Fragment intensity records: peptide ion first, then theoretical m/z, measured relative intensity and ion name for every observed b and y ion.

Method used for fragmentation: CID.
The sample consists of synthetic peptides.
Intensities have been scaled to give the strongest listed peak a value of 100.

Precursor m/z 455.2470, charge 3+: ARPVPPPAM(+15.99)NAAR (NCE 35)
159.100 1 y3(2+)
163.103 1 b3(2+)
175.119 2 y1
212.637 1 b4(2+)
216.122 1 y4(2+)
228.146 2 b2
246.156 4 y2
261.163 100 b5(2+)
289.639 5 y5(2+)
309.690 63 b6(2+)
317.193 3 y3
325.158 2 y6(2+)
325.198 2 b3
358.216 27 b7(2+)
373.684 5 y7(2+)
393.735 31 b8(2+)
422.211 22 y8(2+)
424.267 52 b4
431.236 15 y4
467.252 19 b9(2+)
470.737 39 y9(2+)
520.271 1 y10(2+)
521.319 14 b5
524.274 6 b10(2+)
559.792 7 b11(2+)
568.798 6 y11(2+)
578.271 24 y5
595.311 3 b12(2+)
618.372 4 b6
649.309 16 y6
715.425 1 b7
746.361 59 y7
786.462 3 b8
843.414 11 y8
933.497 1 b9
940.467 1 y9

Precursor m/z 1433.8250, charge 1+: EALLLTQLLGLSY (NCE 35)
439.219 1 y4
552.303 1 y5
665.387 1 y6
769.445 6 b7
793.445 4 y7
882.529 14 b8
894.493 3 y8
995.614 27 b9
1007.577 4 y9
1052.635 70 b10
1120.661 4 y10
1165.719 100 b11
1233.745 2 y11
1252.751 86 b12
1304.782 2 y12

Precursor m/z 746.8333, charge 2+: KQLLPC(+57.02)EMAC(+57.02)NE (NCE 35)
257.161 3 b2
262.103 5 y2
370.245 9 b3
422.134 8 y3
435.231 2 b7(2+)
483.329 73 b4
493.171 8 y4
536.270 5 b9(2+)
580.382 9 b5
616.285 23 b10(2+)
624.212 8 y5
673.307 100 b11(2+)
740.412 1 b6
753.254 1 y6
869.455 9 b7
913.285 3 y7
1000.495 10 b8
1010.338 93 y8
1071.533 14 b9
1123.422 6 y9
1231.563 14 b10
1236.506 10 y10
1345.606 4 b11
1364.564 11 y11

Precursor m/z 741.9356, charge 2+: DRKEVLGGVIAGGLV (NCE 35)
231.170 2 y2
272.135 4 b2
288.192 1 y3
345.213 4 y4
400.230 6 b3
416.250 7 y5
428.238 2 b8(2+)
477.772 7 b9(2+)
529.273 18 b4
529.334 18 y6
534.314 11 b10(2+)
569.833 18 b11(2+)
598.343 13 b12(2+)
606.372 10 y13(2+)
626.854 64 b13(2+)
628.341 28 b5
628.403 28 y7
683.396 100 b14(2+)
684.422 75 y14(2+)
685.424 6 y8
741.425 1 b6
742.446 1 y9
798.447 13 b7
855.468 23 b8
855.530 23 y10
954.537 49 b9
954.598 49 y11
1067.621 55 b10
1083.641 2 y12
1138.658 22 b11
1195.679 5 b12
1211.736 3 y13
1252.701 12 b13
1365.785 1 b14
1367.837 1 y14